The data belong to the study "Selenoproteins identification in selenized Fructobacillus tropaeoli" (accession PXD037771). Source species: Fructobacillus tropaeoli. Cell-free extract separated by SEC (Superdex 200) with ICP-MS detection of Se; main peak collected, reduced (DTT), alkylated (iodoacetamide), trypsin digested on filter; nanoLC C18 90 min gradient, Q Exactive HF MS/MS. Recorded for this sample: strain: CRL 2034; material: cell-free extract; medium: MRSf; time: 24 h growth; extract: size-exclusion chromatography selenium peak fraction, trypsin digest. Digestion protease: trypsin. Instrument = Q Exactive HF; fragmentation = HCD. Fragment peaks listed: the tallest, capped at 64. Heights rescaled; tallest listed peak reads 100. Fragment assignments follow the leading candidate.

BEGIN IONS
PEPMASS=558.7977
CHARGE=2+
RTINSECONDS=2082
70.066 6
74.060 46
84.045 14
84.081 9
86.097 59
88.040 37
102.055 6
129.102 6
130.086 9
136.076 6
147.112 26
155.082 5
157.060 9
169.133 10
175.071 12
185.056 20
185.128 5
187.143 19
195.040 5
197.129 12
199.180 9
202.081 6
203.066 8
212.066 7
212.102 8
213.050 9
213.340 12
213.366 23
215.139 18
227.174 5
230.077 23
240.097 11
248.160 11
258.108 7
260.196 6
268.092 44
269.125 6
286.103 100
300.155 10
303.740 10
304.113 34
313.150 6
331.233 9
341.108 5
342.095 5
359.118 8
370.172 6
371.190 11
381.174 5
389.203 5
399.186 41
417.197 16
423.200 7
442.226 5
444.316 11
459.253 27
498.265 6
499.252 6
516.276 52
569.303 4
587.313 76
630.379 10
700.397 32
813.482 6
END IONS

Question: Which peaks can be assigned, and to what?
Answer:
  147.112 y1 +K
  248.160 y2 +T
  459.253 y4 +PN
  516.276 y5 +G
  587.313 y6 +A
  700.397 y7 +I
  813.482 y8 +L
  203.066 b2 +DS
  304.113 b3 +T
  417.197 b4 +L
  129.102 y1-H2O
  130.086 y1-NH3
  442.226 y4-NH3
  498.265 y5-H2O
  499.252 y5-NH3
  569.303 y6-H2O
  185.056 b2-H2O
  286.103 b3-H2O
  399.186 b4-H2O
  88.040 a1
  175.071 a2
  389.203 a4
  155.082 GP internal
  185.128 IA internal
  187.143 TL-CO internal
  197.129 TL-H2O internal
  199.180 LI-CO internal
  212.102 PN internal
  215.139 TL internal
  227.174 LI internal
  269.125 GPN internal
  313.150 PNT internal
  370.172 GPNT internal
  70.066 immonium P
  74.060 immonium T
  84.081 immonium K-NH3
  86.097 immonium L/I

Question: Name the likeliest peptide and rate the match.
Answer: DSTLIAGPNTK
Assignment confidence: 0.99
Other contenders: none in contention

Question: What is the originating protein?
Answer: Contains 28 RHS repeats (RhsA) (R53137_KAKDMLNK_00832, A0ABM9MUM6), residues 1291 to 1301.

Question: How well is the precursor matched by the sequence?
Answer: Compared with the calculated m/z (558.7984), the error amounts to -1.3 ppm.

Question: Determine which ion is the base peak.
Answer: m/z 286.103: b3-H2O, the first 3 residues (DST), charge 1+ after loss of water.